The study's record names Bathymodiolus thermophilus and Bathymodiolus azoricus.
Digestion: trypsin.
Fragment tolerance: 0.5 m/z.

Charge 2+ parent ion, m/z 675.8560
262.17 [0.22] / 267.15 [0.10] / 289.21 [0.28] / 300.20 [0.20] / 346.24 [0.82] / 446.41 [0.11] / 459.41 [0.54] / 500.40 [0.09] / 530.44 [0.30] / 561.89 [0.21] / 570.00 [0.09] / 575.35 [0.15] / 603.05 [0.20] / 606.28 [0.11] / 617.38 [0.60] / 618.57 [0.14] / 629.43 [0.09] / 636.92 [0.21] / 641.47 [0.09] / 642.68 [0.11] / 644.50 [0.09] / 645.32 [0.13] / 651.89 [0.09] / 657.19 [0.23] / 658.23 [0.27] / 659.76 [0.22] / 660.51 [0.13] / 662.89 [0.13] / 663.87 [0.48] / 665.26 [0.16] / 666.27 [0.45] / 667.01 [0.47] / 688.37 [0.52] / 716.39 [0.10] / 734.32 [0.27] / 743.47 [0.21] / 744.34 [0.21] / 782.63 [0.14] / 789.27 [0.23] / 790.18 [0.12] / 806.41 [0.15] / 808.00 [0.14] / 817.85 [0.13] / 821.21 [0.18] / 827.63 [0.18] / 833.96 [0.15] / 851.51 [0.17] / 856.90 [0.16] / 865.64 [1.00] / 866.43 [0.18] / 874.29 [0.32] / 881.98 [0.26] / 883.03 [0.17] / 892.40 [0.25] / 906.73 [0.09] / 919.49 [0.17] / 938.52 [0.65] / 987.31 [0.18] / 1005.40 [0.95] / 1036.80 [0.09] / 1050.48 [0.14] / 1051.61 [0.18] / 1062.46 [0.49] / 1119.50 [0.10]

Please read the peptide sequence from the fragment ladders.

The 2+ precursor at m/z 675.8560 corresponds to a neutral mass of 1349.697 Da.

y series, reading in from the C-terminus, initial value water plus a proton (19.018):
y? 289.21: +270.19 = a gap that fits N + R (order open)
y? 346.24: +57.03 = G
y? 459.41: +113.17 = L/I
y? 530.44: +71.03 = A
y? 617.38: +86.94 = S
y? 688.37: +70.99 = A
y? 851.51: +163.14 = Y
y? 938.52: +87.01 = S
y? 1051.61: +113.09 = L/I
From: last y ion; to: whole peptide (MH+); difference: 299.09 = a gap that fits L/I + W (order open)

b series (read from the N-terminus; start 1.007, a proton):
b? 300.20: +299.19 = a gap that fits L/I + W (order open)
b? 500.40: +200.20 = a gap that fits A + E, or C + P, or L/I + S, or T + V (order open)
b? 734.32: +233.92 = an unresolved gap
b? 892.40: +158.08 = a gap that fits A + S, or G + T (order open)
b? 1005.40: +113.00 = L/I
b? 1062.46: +57.06 = G
b? 1119.50: +57.04 = G
Step from the final b ion to the whole peptide (MH+ - H2O): 213.19 = a gap that fits G + R, or N + V (order open)

So far the sequence reads (299.19 Da)LSYASALGG(213.19 Da), with masses in place of the unread parts. Mass does not tell L from I, so L stands for either.

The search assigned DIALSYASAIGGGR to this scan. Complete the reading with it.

Gap 299.19 -> DIA (299.148)
Gap 213.19 -> GR (213.123)
Calculated mass 1349.694 Da; observed 1349.697 Da.

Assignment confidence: very high, 99%
Peak labels: 289.21 = y_3, 300.20 = b_3, 346.24 = y_4, 459.41 = y_5, 500.40 = b_5, 530.44 = y_6, 561.89 = y_12 2+, 617.38 = y_7, 645.32 = b_6-H2O, 667.01 = prec-H2O 2+, 688.37 = y_8, 716.39 = b_7-H2O, 734.32 = b_7, 851.51 = y_9, 892.40 = b_9, 938.52 = y_10, 1005.40 = b_10, 1051.61 = y_11, 1062.46 = b_11, 1119.50 = b_12